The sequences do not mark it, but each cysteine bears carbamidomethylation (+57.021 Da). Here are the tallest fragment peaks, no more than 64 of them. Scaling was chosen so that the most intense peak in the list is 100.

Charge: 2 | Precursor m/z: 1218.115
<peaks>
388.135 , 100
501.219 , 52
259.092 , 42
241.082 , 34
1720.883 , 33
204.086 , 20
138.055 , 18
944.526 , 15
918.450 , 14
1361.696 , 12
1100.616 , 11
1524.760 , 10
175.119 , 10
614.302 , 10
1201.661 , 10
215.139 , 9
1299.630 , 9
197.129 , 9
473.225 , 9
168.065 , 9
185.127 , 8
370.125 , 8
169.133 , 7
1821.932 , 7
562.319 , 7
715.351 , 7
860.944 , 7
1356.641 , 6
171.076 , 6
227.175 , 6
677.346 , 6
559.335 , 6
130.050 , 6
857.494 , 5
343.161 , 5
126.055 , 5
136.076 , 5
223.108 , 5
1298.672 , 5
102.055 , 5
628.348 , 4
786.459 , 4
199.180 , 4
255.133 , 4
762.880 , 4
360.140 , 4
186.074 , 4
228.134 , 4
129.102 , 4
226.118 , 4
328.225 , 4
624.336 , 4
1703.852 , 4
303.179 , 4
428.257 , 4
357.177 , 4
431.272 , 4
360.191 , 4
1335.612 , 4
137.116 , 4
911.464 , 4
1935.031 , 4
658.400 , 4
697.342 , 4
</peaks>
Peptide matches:
1. (ac)-SEEIITPVYCTGVSAQVQKQR | near certain
Mods: acetylation on the N-terminus; Molecular formula: C104H171N29O36S; Bonds covered: 18 of 20; Protein match: Calpain-1 catalytic subunit (CAPN1, P07384); Organism: Homo sapiens; Neutral mass: 2434.215 Da; Order not fixed by the main ion series: P7-V8, G12-V13
Explained peaks:
mz,ion
388.135,b3
501.219,b4
259.092,b2
241.082,b2-H2O
1720.883,y15
944.526,y8
1361.696,y12
1100.616,y10
1524.760,y13
175.119,y1
614.302,b5
1201.661,y11
215.139,internal-IT
197.129,internal-PV
473.225,a4
370.125,b3-H2O
169.133,internal-PV-CO
1821.932,y16
715.351,b6
860.944,y15++
227.175,internal-II
559.335,y4
130.050,b1
857.494,y7
136.076,imm(Y)
102.055,a1
786.459,y6
199.180,internal-II-CO
762.880,y13++
360.140,a3
228.134,internal-QV
328.225,internal-IIT
1703.852,y15-NH3
303.179,y2
431.272,y3
360.191,internal-PVY
1335.612,b11
911.464,b8
658.400,y5
697.342,b6-H2O

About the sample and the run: Sampled organism(s): Homo sapiens. Sample details: material: breast tumour tissue (FFPE) spiked with super-SILAC mix. Enzymatic digestion was performed using trypsin. Dissociation method: HCD.